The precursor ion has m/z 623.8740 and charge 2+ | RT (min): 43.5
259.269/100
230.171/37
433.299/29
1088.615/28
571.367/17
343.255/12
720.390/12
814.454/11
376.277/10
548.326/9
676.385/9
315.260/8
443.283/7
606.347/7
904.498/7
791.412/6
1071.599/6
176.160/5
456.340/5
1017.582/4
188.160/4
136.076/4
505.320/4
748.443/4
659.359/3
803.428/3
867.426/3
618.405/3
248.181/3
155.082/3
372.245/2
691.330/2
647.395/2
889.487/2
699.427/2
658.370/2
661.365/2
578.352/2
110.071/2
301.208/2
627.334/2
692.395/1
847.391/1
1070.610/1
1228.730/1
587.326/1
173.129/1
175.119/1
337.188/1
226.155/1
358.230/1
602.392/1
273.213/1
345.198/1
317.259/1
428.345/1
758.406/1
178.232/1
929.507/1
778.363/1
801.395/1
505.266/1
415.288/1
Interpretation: (tmt)-LLDQDGK(tmt) (99%)
Elemental formula: C49[13C]8H97N11[15N]2O17
Error: +0.0 ppm
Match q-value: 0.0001
From protein: ATP phosphoribosyltransferase regulatory subunit (hisZ, O34459)
Protein positions: 65-71
What each peak is: 230.171: whole tag; 433.299: y2; 571.367: b3; 343.255: b1; 814.454: b5; 376.277: y1; 548.326: y3; 676.385: y4; 315.260: a1; 904.498: y6; 791.412: y5; 456.340: b2; 659.359: y4-NH3; 699.427: b4; 658.370: y4-H2O; 428.345: a2; 415.288: y2-H2O
Probable second peptide in the scan: (tmt)-AAAYNM(ox)PGVTVDGK(tmt) [z=3] - 372.245: b2; 443.283: b3; 606.347: b4; 647.395: y4; 720.390: b5; 748.443: y5; 867.426: b6

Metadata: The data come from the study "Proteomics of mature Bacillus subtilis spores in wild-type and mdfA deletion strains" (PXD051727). Source organism: Bacillus subtilis PY79. Proteins were cut into peptides with trypsin. Measurements were performed with Orbitrap Fusion as the instrument.